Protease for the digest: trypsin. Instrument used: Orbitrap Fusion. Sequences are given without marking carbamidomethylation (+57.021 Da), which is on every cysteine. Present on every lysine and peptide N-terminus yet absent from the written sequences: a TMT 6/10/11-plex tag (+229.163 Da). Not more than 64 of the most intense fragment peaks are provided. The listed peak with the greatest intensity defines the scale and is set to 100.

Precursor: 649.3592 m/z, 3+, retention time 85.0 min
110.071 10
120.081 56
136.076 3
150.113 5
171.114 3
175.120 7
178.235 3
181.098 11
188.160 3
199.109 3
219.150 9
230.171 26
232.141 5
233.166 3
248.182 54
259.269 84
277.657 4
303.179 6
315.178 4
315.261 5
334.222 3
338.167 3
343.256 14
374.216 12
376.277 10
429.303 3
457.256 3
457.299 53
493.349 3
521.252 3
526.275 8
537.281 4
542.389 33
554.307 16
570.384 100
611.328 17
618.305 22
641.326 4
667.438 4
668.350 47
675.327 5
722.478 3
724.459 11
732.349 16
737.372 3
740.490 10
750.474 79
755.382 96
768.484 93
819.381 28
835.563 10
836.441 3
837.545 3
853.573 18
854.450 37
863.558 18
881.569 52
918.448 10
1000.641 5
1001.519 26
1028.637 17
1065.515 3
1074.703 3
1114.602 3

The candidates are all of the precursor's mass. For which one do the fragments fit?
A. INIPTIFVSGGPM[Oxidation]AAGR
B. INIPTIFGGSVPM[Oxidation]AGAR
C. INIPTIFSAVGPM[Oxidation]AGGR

The peptide is INIPTIFVSGGPM[Oxidation]AAGR (A). Matches among the b and y ions: 19 for A, 14 for B and 11 for C.

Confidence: 0.99
Fragment annotation: [(120.08, "imm F"), (171.11, "int. PT-CO"), (175.12, "y1"), (181.10, "int. PT-H2O"), (199.11, "int. PT"), (230.17, "intact tag"), (232.14, "y2"), (303.18, "y3"), (315.26, "a1"), (338.17, "y7++"), (343.26, "b1"), (374.22, "y4"), (429.30, "a2"), (457.26, "y5-CH4SO"), (457.30, "b2"), (521.25, "y5"), (542.39, "a3"), (554.31, "y6-CH4SO"), (570.38, "b3"), (611.33, "y7-CH4SO"), (618.31, "y6"), (667.44, "b4"), (668.35, "y8-CH4SO"), (675.33, "y7"), (732.35, "y8"), (740.49, "a5"), (750.47, "b5-H2O"), (755.38, "y9-CH4SO"), (768.48, "b5"), (819.38, "y9"), (853.57, "a6"), (854.45, "y10-CH4SO"), (863.56, "b6-H2O"), (881.57, "b6"), (918.45, "y10"), (1000.64, "a7"), (1001.52, "y11-CH4SO"), (1028.64, "b7"), (1065.52, "y11"), (1114.60, "y12-CH4SO")]